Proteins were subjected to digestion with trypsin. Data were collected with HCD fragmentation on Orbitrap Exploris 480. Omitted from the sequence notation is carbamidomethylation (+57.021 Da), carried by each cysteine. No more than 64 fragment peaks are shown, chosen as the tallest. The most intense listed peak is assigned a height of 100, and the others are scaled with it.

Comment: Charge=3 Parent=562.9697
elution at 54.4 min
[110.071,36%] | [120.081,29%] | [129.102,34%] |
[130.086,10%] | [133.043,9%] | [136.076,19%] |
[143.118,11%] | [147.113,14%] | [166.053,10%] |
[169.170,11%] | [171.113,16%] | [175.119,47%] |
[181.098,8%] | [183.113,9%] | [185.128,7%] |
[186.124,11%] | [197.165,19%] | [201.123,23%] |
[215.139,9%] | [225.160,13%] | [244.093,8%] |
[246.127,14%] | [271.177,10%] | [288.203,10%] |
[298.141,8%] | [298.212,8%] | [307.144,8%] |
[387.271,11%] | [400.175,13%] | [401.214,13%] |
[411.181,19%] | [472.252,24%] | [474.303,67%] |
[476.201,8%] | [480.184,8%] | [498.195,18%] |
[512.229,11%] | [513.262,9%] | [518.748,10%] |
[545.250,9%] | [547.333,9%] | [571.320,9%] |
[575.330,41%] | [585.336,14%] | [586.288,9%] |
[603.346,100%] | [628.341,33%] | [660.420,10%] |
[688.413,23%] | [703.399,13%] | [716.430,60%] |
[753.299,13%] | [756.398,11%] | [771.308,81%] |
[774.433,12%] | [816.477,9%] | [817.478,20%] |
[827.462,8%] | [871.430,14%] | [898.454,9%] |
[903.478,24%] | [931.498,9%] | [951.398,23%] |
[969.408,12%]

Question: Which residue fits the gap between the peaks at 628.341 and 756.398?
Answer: The gap is 128.057, which matches glutamine (Q), residue mass 128.059.

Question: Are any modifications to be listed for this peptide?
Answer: No modifications to list.

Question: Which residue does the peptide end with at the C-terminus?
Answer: R, arginine.

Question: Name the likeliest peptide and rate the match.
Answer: RAISFLQDQGVAPER (99%)

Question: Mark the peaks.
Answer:
120.08  F immonium
175.12  y1
298.14  internal-APE
401.21  y3
472.25  y4
547.33  a5
571.32  y5
575.33  b5
628.34  y6
660.42  a6
688.41  b6
756.40  y7
816.48  b7
871.43  y8
931.50  b8

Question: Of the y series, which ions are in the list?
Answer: y1, y3, y4, y5, y6, y7 and y8.

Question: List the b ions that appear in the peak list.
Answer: b5, b6, b7 and b8.

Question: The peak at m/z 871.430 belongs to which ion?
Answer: m/z 871.430, ion y8, the last 8 residues (DQGVAPER), charge 1+.